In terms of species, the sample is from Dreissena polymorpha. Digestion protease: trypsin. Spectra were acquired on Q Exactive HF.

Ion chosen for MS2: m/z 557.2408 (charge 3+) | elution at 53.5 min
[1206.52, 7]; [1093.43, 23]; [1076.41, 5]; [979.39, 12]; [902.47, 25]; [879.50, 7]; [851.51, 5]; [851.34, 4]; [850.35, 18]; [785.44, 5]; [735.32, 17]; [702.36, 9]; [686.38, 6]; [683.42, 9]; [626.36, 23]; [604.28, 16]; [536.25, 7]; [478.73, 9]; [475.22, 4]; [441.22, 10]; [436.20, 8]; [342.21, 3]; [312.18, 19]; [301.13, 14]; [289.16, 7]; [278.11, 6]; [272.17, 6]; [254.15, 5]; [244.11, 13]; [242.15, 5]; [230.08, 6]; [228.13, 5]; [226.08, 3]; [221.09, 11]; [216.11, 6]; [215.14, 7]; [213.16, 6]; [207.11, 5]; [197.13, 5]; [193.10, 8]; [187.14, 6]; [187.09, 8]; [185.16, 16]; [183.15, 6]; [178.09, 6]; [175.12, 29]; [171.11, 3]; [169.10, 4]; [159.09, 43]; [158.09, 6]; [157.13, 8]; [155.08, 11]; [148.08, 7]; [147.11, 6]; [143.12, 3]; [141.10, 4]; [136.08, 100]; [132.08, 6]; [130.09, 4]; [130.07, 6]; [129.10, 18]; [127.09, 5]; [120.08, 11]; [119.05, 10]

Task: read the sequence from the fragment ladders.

The neutral mass of the precursor (m/z 557.2408, 3+) is 1668.701 Da.

Series: y; read from: C-terminus; start: water plus a proton (19.018):
y1 175.12: +156.10 = R
y2 312.18: +137.06 = H
y3 441.22: +129.04 = E
y4 604.28: +163.06 = Y
y5 735.32: +131.04 = M
y6 850.35: +115.03 = D
y7 979.39: +129.04 = E
y8 1093.43: +114.04 = N
y9 1206.52: +113.09 = L/I
Step from the last y ion to MH+: 463.19 = an open gap

Reading the b ions from the N-terminus, with a proton (1.007) as the start:
b2 221.09: +220.08 = a gap that may be G + Y (this step gives no order)
b3 278.11: +57.02 = G

Given the precursor mass, the b ion at 278.11 and the y ion at 1206.52 break bonds that are 186.09 apart: W

These singly charged ions give only part of the sequence: (220.08 Da)GWLNEDMYEHR. Mass does not tell L from I, so L stands for either.

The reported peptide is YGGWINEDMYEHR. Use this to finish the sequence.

Gap 220.08 -> YG (220.085)
The whole peptide comes to 1668.699 Da, against 1668.701 measured.

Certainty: confident, 99%
Annotation: 175.12 = y_1, 312.18 = y_2, 441.22 = y_3, 604.28 = y_4, 735.32 = y_5, 850.35 = y_6, 979.39 = y_7, 1093.43 = y_8, 1206.52 = y_9, 221.09 = b_2, 278.11 = b_3, 158.09 = y_1-NH3, 1076.41 = y_8-NH3, 193.10 = a_2, 216.11 = internal-GW-CO, 228.13 = internal-IN, 244.11 = internal-GW, 301.13 = internal-GGW, 136.08 = Y immonium, 159.09 = W immonium